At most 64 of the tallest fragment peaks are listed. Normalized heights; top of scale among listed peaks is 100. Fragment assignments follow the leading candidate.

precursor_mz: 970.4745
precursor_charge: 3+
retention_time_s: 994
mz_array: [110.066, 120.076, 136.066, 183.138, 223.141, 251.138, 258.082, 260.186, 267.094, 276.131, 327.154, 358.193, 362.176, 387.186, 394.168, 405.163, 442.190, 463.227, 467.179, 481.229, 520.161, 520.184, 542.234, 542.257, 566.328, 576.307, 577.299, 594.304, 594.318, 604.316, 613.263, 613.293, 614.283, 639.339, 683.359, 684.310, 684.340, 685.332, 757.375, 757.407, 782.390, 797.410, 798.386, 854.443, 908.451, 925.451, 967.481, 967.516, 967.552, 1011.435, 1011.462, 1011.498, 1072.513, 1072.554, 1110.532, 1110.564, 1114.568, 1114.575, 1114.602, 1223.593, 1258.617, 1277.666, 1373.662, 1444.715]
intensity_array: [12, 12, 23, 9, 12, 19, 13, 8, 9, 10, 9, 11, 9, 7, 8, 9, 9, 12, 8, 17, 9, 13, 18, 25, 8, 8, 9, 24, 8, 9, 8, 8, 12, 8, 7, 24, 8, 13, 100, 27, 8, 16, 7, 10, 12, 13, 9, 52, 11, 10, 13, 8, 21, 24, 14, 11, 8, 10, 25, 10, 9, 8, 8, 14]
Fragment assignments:
y4	542.257
y5 +A	613.293
y6 +A	684.340
y7 +I	797.410
y9 +FQ	1072.554
y12 +DSV	1373.662
y13 +A	1444.715
b5	594.318
b6 +Y	757.375
b7 +P	854.443
b8 +I	967.516
b9 +F	1114.602
b10 +Y	1277.666
b10²⁺	639.339
y3-H2O	387.186
y8-NH3	908.451
y10-H2O²⁺	577.299
b3-H2O	362.176
b4-H2O	463.227
b5-H2O	576.307
a5	566.328
Match: HLETLYPIFYTSADSVFQIAAHEEK (very strong, 99%)
Molecular formula: C135H197N31O41; Calculated monoisotopic mass: 2908.4283 Da; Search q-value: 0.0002

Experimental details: Sample details: organism: Helicobacter pylori. The peptides come from proteins digested with trypsin.